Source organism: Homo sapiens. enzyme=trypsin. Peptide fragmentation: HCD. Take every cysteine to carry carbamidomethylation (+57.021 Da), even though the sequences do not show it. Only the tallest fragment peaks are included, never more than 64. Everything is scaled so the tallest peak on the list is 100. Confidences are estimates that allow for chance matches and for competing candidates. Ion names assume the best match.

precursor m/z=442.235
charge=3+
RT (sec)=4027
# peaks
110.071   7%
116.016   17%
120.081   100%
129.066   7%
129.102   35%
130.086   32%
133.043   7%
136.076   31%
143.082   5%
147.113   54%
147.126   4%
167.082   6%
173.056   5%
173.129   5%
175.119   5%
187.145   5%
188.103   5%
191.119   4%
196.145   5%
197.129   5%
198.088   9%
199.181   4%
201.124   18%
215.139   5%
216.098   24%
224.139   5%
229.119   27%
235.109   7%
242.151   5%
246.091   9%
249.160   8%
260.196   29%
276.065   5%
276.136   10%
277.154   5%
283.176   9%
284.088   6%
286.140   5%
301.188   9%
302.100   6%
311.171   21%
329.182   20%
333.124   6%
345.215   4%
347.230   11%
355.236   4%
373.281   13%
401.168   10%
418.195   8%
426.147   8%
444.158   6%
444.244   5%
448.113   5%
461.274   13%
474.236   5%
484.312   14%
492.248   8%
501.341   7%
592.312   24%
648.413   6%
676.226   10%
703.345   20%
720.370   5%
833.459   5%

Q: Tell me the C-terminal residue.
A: K, that is, lysine.

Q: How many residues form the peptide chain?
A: The peptide has 11 residues.

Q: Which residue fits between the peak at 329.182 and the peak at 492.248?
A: A difference of 163.066 is observed; it matches tyrosine (Y), residue mass 163.063.

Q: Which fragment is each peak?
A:
y1+ +K	147.113
y2+ +L	260.196
y3+ +S	347.230
y4+ +N	461.274
y5+ +M	592.312
y6+ +Q	720.370
y7+ +L	833.459
b2+ +NT	216.098
b3+ +L	329.182
b4+ +Y	492.248
y1-H2O+	129.102
y1-NH3+	130.086
y4-NH3+	444.244
y6-NH3+	703.345
b2-H2O+	198.088
b3-H2O+	311.171
b4-H2O+	474.236
a2+	188.103
a3+	301.188
int SL-CO	173.129
int TL-CO	187.145
int TL-H2O	197.129
int SL	201.124
int TL	215.139
int LQ	242.151
int MN	246.091
int LY-CO	249.160
int LY	277.154
int MNS	333.124
imm. Y	136.076

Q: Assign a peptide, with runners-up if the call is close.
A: NTLYLQMNSLK
Certainty: 0.99

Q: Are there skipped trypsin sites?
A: No missed cleavages.